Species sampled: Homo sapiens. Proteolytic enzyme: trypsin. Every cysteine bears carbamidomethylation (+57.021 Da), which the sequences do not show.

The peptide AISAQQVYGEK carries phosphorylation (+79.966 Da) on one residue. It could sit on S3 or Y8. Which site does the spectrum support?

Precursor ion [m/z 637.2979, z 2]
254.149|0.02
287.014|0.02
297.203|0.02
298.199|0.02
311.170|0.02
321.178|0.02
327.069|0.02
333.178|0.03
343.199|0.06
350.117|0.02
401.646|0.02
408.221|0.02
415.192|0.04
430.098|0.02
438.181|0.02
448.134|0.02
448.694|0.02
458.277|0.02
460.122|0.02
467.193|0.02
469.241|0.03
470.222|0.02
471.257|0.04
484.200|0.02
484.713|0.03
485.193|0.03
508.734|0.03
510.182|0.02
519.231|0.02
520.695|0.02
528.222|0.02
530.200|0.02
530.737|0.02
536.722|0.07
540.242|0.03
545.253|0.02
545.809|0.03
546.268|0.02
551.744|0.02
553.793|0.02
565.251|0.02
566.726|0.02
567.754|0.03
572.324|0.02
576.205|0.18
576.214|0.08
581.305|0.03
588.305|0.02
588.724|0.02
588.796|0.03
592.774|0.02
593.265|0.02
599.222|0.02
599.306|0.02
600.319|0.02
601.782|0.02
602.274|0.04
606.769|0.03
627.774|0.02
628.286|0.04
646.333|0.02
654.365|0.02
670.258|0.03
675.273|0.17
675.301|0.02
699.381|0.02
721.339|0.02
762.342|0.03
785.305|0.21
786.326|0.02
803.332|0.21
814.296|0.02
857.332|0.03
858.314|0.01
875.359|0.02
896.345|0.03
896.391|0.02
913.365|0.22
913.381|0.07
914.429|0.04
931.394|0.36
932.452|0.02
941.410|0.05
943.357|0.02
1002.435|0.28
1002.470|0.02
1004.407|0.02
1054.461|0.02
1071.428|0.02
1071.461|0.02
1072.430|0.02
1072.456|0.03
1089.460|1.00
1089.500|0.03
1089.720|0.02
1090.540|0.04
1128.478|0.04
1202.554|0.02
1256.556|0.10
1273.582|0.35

The position is Y8, as in AISAQQVY[Phospho]GEK. Evidence: y6 at 803.332, y7 at 931.394 and y8 at 1002.435. Fits Y8. Does not fit S3.

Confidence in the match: firm, 99%
Explained peaks: 333.178 is y3; 576.205 is y4; 675.273 is y5; 803.332 is y6; 931.394 is y7; 1002.435 is y8; 1089.460 is y9; 1202.554 is y10; 601.782 is y10^2+; 343.199 is b4; 471.257 is b5; 599.306 is b6; 941.410 is b8; 913.381 is y7-H2O; 1071.461 is y9-H2O; 1072.430 is y9-NH3; 536.722 is y9-NH3^2+; 592.774 is y10-H2O^2+; 593.265 is y10-NH3^2+; 254.149 is b3-H2O; 581.305 is b6-H2O; 588.305 is precursor-H3PO4^2+; 628.286 is precursor-H2O^2+; 1273.582 is precursor; 415.192 is internal SAQQ; 599.222 is internal QQVY[Phospho]